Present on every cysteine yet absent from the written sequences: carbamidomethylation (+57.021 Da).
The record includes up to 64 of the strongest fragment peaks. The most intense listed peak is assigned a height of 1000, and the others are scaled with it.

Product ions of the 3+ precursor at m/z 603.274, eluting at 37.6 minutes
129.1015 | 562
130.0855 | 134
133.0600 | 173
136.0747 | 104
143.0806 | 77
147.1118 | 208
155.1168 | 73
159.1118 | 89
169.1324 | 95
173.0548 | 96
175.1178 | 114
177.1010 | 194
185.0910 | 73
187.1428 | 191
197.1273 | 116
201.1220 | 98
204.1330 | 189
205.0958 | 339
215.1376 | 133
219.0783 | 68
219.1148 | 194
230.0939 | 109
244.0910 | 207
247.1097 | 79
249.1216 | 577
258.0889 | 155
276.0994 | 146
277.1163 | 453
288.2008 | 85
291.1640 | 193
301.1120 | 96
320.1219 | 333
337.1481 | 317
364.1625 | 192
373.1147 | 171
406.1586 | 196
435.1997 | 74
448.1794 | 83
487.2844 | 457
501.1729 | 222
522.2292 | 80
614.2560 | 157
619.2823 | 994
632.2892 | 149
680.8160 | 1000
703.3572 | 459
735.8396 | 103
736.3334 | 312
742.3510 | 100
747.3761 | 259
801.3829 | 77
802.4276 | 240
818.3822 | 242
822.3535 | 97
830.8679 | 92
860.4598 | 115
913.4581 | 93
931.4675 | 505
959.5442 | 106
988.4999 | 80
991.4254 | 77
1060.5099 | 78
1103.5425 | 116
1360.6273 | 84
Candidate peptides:
  FGDQPCDQLKPSACGK [0.99]
Modifications: only the fixed ones
Monoisotopic mass: 1806.8029 Da
Protein: C-type lectin domain-containing protein (LOC115589121, A0A671TQJ0)
Species: Sparus aurata
What each peak is:
147.1118 → y1
204.1330 → y2
364.1625 → y3
435.1997 → y4
522.2292 → y5
619.2823 → y6
747.3761 → y7
860.4598 → y8
1103.5425 → y10
632.2892 → y11++
1360.6273 → y12
680.8160 → y12++
830.8679 → y15++
205.0958 → b2
320.1219 → b3
448.1794 → b4
129.1015 → y1-H2O
130.0855 → y1-NH3
735.8396 → y13-H2O++
736.3334 → y13-NH3++
177.1010 → a2
301.1120 → int(GDQ)
373.1147 → int(PCD)
501.1729 → int(DQPC)
614.2560 → int(PCDQL)
742.3510 → int(PCDQLK)

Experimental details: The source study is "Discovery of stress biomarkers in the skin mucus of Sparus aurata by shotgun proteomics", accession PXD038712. Sample organism: Sparus aurata. Conditions of this sample: material: skin mucus; treatment: hypoxia. The sample was digested using trypsin. Spectra from Q Exactive.